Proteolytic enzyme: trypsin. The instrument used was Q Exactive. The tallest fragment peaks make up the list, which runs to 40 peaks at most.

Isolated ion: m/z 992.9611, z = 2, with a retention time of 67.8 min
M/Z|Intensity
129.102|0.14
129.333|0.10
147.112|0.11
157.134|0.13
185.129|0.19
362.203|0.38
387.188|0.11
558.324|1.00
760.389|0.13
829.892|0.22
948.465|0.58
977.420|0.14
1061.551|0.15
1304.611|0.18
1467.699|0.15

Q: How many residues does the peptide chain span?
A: Number of residues: 18.

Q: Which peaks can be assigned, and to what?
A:
- 147.112: y1
- 362.203: y3
- 558.324: y5
- 760.389: y7
- 948.465: y9
- 1061.551: y10
- 1467.699: y13
- 185.129: b2
- 387.188: b4
- 129.102: y1-H2O
- 157.134: a2

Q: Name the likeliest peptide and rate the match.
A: AISDMYNELSTSDPVSQK (very high)